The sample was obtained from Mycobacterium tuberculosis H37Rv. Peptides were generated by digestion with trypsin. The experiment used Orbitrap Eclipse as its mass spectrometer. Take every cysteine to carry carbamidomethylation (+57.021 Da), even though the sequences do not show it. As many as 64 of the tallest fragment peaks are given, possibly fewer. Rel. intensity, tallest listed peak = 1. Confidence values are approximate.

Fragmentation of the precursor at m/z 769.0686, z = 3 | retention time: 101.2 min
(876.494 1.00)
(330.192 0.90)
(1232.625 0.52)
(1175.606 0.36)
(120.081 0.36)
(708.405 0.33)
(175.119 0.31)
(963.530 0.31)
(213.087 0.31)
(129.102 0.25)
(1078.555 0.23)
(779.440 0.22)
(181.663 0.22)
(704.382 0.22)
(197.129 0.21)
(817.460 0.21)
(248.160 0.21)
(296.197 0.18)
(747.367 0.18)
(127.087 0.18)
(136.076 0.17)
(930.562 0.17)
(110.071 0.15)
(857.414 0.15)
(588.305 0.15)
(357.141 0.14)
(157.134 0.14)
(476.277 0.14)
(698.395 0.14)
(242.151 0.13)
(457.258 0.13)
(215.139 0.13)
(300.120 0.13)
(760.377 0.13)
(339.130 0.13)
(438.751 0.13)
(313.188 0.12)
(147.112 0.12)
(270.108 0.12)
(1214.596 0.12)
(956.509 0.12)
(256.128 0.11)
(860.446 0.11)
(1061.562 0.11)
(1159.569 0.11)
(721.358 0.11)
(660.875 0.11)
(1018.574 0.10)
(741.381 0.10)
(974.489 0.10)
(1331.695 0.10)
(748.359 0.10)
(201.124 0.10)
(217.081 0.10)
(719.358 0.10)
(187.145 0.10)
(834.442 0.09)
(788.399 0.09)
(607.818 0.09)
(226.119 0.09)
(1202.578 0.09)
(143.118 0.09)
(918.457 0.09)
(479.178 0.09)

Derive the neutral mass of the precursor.
By the relation M = (m/z − 1.00728) × 3, M is 2304.184 Da.

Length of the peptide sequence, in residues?
It contains 23 residues.

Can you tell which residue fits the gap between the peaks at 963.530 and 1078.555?
The residue mass of aspartate (D) is 115.027, which matches the gap of 115.025.

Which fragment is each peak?
175.119  y_1
708.405  y_6
779.440  y_7
876.494  y_8
438.751  y_8^2+
963.530  y_9
1078.555  y_10
1175.606  y_11
588.305  y_11^2+
1232.625  y_12
1331.695  y_13
215.139  b_2
788.399  b_8
974.489  b_10
607.818  y_12-H2O^2+
197.129  b_2-H2O
296.197  b_3-H2O
857.414  b_9-H2O
187.145  a_2
201.124  internal-TV
213.087  internal-PD
256.128  internal-SPA
270.108  internal-GPD
300.120  internal-PDS
357.141  internal-GPDS
136.076  imm Y

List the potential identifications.
  ITVLGCSGSVVGPDSPASGYLLR (0.99)

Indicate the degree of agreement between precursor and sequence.
Theoretical m/z 769.0667; mass error +2.4 ppm.